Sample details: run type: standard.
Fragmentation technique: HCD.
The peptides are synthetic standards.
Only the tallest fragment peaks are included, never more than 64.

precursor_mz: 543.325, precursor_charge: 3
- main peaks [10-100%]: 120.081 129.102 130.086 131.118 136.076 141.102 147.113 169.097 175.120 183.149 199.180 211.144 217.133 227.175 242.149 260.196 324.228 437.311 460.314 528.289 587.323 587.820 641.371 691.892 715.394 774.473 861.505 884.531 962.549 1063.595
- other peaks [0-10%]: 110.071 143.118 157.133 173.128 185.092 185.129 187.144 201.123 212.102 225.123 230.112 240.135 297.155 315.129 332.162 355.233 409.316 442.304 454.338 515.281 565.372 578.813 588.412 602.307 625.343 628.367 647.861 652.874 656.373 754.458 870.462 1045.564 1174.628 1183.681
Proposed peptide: PLILQTTSGEKSLIK
Confidence: 0.99
Other contenders: n/a
Elemental formula: C73H130N18O23 | Intensity explained: 66% | Bonds covered: 12 of 14 | Order taken from the database: P1-L2, G9-E10
Labelled peaks: y1 = 147.113; y2 = 260.196; y3²⁺ = 187.144; y4 = 460.314; y5 = 588.412; y7 = 774.473; y8 = 861.505; y9 = 962.549; y10 = 1063.595; y12²⁺ = 652.874; b2 = 211.144; b3 = 324.228; b4 = 437.311; b5 = 565.372; y1-H2O = 129.102; y1-NH3 = 130.086; y4-H2O = 442.304; y11-NH3 = 1174.628; y11-H2O²⁺ = 587.323; y11-NH3²⁺ = 587.820; a2 = 183.149; a4 = 409.316; int(SL-CO) = 173.128; int(LI-CO) = 199.180; int(SL) = 201.123; int(QT-H2O) = 212.102; int(LI) = 227.175; int(QT) = 230.112; int(LQ) = 242.149; int(ILQ) = 355.233